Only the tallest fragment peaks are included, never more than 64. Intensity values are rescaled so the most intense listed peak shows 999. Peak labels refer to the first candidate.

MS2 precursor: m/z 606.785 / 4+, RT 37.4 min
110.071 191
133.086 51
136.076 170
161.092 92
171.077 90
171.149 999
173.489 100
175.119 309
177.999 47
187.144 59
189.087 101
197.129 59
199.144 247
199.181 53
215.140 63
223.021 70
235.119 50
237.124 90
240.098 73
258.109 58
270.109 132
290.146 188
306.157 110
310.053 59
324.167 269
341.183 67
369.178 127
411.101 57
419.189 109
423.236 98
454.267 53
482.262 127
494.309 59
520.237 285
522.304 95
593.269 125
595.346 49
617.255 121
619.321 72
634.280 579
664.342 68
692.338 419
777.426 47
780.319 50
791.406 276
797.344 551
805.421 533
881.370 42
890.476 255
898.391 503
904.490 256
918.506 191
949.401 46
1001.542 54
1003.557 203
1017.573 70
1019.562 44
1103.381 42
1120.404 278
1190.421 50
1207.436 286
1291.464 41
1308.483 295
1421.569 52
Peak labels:
y1: 175.119
y2: 290.146
y3: 419.189
y4: 520.237
y5: 634.280
y6: 797.344
y7: 898.391
y8: 1120.404
y9: 1207.436
y10: 1308.483
y11: 1421.569
b2: 199.144
b5: 522.304
b8: 791.406
b9: 890.476
b10: 1003.557
y5-NH3: 617.255
y6-NH3: 780.319
y7-NH3: 881.370
y8-NH3: 1103.381
y9-NH3: 1190.421
y10-NH3: 1291.464
a2: 171.149
a5: 494.309
int TS-CO: 161.092
int TS-H2O: 171.077
int IT-CO: 187.144
int TS: 189.087
int IT-H2O: 197.129
int IT: 215.140
int HP: 235.119
int PGD: 270.109
int SVH-H2O: 306.157
int SC(cys): 310.053
int SVH: 324.167
int PGDV: 369.178
int TSC(cys): 411.101
int VSVH: 423.236
int PGDVL: 482.262
int PGDVLI: 595.346
immonium H: 110.071
immonium Y: 136.076
Match: VVSVHPGDVLITSC(cys)TYNTEDR
Reliability: 90%
Mods: cysteinylation on C14 | Molecular formula: C101H162N28O37S2 | Calculated monoisotopic mass: 2423.1097 Da | Share of listed intensity explained: 75% | Bonds covered: 15 of 20 | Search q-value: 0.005 | Protein match: Dopamine beta-hydroxylase (DBH, P09172) | Protein positions: 453-473 | Taxon: Homo sapiens

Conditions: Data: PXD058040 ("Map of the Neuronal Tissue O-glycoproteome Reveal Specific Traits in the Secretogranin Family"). Sample from Homo sapiens. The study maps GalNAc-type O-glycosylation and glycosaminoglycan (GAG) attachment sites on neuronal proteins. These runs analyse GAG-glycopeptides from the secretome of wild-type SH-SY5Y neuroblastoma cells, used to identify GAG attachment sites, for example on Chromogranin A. The peptides come from proteins digested with trypsin. Tandem mass spectra were obtained on Orbitrap Fusion by means of HCD fragmentation.